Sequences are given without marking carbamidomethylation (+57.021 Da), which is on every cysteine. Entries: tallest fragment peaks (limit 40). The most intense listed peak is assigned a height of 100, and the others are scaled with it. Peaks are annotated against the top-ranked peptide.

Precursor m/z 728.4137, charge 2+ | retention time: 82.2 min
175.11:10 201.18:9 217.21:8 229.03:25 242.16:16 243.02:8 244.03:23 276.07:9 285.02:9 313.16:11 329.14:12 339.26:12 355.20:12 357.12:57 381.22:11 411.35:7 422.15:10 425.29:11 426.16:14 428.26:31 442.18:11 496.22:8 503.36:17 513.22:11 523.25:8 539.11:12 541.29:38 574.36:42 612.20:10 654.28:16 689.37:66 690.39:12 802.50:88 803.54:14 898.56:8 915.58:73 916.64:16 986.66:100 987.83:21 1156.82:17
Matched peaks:
mz,ion
175.11,y1
276.07,y2
503.36,y4
574.36,y5
689.37,y6
802.50,y7
915.58,y8
986.66,y9
1156.82,y11
229.03,b2
357.12,b4
541.29,b6
654.28,b7
898.56,y8-NH3
339.26,b4-H2O
523.25,b6-H2O
201.18,a2
329.14,a4
690.39,y6 isotope
803.54,y7 isotope
916.64,y8 isotope
987.83,y9 isotope
Possible identities:
#1 IDAGLALIDANLTR | very strong
Modified residues: none
Calculated monoisotopic mass: 1454.8093 Da
Intensity explained: 75%
Bond coverage: 11 of 13
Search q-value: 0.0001
Protein match: 3-hydroxybutyryl-CoA dehydrogenase (hbdA, A0A1P8QWF7)
Position in protein: 41-54
Species: Methylorubrum extorquens
Stretches of unproven order: I1-D2, N11-L12

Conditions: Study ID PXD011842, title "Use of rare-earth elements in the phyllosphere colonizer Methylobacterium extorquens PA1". Source organism: Methylorubrum extorquens PA1. Sample details: strain: PA1; material: bacterial cells. Cleavage enzyme: trypsin. Mass spectrometer: Orbitrap Fusion. Fragmentation method: HCD. Fragment tolerance: 0.5 m/z.